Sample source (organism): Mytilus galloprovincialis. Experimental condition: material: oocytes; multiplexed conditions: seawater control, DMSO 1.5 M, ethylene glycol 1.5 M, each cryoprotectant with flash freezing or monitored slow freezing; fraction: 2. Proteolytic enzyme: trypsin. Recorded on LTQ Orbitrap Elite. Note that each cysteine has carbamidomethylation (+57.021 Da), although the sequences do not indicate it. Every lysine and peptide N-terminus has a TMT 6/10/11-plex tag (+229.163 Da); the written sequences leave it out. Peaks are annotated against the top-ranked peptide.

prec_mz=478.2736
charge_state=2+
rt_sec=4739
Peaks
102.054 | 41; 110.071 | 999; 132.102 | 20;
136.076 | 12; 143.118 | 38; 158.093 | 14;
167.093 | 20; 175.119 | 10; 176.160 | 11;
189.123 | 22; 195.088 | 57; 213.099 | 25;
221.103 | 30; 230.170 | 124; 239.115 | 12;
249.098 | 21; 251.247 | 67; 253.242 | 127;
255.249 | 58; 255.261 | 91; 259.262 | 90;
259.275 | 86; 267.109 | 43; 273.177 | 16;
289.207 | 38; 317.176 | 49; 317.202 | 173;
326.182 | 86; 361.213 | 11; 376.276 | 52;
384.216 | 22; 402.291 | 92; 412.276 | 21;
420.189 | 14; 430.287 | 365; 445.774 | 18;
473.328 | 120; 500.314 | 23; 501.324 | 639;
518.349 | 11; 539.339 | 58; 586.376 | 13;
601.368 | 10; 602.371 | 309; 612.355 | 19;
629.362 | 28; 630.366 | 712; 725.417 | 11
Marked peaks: 102.05 (imm E), 110.07 (imm H), 132.10 (y1), 167.09 (HG-CO internal), 189.12 (y2), 195.09 (HG internal), 230.17 (intact tag), 239.12 (EH-CO internal), 249.10 (EH-H2O internal), 267.11 (EH internal), 289.21 (a1), 317.20 (b1), 326.18 (y3), 384.22 (b5²⁺), 402.29 (a2), 412.28 (b2-H2O), 430.29 (b2), 473.33 (a3), 501.32 (b3), 602.37 (a4), 612.36 (b4-H2O), 630.37 (b4)
Peptide candidates:
#1 SLAEHGL, 0.98
Formula: C39[13C]4H71N10[15N]O13
Theoretical neutral mass: 954.5337 Da
Explained intensity: 80%
Cleavages seen: 6 of 6
Source protein: EF-hand domain-containing protein (MGAL_10B011528, A0A8B6BJ02)
Species: Mytilus galloprovincialis
Termini: one end was not made by the enzyme
Order not fixed by the main ion series: none